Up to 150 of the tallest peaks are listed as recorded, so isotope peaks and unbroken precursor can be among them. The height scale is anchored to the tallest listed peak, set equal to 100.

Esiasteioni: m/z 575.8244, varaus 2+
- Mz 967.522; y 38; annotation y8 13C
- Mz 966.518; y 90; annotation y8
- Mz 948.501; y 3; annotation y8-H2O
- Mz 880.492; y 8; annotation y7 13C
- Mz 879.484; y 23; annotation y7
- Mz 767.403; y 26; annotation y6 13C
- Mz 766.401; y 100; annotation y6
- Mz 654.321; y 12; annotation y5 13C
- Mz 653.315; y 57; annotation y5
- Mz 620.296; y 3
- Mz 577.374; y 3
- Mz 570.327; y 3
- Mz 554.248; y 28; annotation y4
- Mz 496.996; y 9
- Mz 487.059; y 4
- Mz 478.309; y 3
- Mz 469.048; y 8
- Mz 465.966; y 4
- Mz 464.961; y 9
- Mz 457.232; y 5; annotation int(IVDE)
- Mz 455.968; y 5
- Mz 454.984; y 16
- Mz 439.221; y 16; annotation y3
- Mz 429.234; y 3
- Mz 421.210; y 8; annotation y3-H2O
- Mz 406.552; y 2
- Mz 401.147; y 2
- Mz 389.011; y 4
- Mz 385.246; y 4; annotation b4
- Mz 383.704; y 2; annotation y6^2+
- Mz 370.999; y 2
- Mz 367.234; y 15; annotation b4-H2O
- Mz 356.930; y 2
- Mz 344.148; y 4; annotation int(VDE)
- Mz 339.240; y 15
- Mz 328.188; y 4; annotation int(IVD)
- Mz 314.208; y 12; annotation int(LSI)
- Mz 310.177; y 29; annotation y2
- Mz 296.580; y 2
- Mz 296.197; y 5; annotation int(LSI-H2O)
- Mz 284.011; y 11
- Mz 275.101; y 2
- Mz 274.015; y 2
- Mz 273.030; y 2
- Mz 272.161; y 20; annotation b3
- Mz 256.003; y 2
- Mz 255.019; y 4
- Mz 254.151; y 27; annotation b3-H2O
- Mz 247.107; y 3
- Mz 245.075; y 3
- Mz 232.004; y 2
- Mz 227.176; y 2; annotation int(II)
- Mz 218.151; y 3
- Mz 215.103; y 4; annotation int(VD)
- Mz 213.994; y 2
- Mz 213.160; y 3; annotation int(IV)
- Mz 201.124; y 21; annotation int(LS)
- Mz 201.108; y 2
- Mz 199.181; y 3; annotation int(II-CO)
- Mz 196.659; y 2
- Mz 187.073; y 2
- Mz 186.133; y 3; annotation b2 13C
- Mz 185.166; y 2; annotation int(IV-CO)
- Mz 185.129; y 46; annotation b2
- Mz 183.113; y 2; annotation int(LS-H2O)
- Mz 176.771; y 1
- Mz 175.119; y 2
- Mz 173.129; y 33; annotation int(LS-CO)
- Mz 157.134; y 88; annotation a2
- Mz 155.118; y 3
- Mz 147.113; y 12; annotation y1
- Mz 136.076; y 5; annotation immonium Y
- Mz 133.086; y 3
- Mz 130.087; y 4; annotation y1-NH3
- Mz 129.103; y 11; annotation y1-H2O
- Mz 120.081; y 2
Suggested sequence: ALSIIVDEYK
Confidence: 0.99
Modified residues: none
Calculated monoisotopic mass: 1149.6281 Da
Error: +5.3 ppm
Share of listed intensity explained: 84%
Bond coverage: 8 of 9
Taxon: Homo sapiens
Neutral mass: 1149.634 Da

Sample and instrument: Taxon: Homo sapiens. Acquired with HCD fragmentation.